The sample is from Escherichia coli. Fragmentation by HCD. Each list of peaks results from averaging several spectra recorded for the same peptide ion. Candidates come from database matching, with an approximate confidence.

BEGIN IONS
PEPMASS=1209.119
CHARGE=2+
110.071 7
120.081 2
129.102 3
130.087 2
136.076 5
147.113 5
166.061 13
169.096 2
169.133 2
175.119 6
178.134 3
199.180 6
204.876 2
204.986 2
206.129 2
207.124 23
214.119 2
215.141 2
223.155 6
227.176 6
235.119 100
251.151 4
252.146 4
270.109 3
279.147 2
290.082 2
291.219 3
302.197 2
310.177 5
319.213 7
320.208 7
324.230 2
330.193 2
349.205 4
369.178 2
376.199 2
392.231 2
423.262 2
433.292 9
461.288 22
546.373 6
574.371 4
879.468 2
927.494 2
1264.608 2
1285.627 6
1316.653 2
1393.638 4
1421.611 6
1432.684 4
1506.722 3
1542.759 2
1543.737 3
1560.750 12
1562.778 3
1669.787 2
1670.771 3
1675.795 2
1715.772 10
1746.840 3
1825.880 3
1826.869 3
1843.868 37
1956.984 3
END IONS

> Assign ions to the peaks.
{"147.113": "y1 +K", "310.177": "y2 +Y", "423.262": "y3 +L", "1285.627": "y11", "1432.684": "y12 +F", "1560.750": "y13 +Q", "1675.795": "y14 +D", "1843.868": "y16 +PA", "227.176": "b2 +LL", "324.230": "b3 +P", "461.288": "b4 +H", "574.371": "b5 +I", "129.102": "y1-18", "130.087": "y1-17", "1542.759": "y13-18", "1543.737": "y13-17", "199.180": "a2", "433.292": "a4", "546.373": "a5", "110.071": "imm. H", "120.081": "imm. F", "136.076": "imm. Y"}

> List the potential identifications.
LLPHIPADQFPAQALAC[+57.0215]ELYK with a sodium ion in place of a proton (+21.982 Da) (unlocalised)
Estimated confidence: 0.99

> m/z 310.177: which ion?
That's y2 at m/z 310.177, in other words the last 2 residues (YK), charge 1+.

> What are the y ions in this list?
y1, y2, y3, y11, y12, y13, y14 and y16.